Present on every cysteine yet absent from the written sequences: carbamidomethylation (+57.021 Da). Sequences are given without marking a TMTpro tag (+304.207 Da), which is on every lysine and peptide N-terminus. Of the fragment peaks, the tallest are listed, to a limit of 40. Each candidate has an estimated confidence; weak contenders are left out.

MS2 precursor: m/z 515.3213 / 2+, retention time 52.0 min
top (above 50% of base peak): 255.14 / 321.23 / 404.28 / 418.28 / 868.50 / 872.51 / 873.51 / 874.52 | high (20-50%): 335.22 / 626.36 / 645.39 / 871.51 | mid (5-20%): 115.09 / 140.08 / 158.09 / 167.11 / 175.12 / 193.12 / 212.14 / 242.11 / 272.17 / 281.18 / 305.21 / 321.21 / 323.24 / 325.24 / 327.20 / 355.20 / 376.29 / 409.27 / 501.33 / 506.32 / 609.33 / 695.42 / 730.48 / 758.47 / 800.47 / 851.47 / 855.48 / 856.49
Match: VPSGLPR (confidence 0.98)
Modifications: only the fixed ones
Formula: C40[13C]7H81N11[15N]2O12
Calculated monoisotopic mass: 1028.6303 Da
Mass error: -2.2 ppm
Bond coverage: 4 of 6
Organism: Homo sapiens
Order taken from the database: P2-G4
Assignments: 255.14: y2-17, 404.28: b1, 626.36: y6, 645.39: b4, 758.47: b5, 376.29: a1, 175.12: y1, 272.17: y2, 355.20: internal PSGL, 305.21: cleaved tag, 242.11: internal PSG, 609.33: y6-17, 730.48: a5, 506.32: prec-18(2+), 158.09: y1-17

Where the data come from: The sample was taken from Homo sapiens. Digest: trypsin. Mass spectrometer Orbitrap Exploris 480, fragmentation HCD.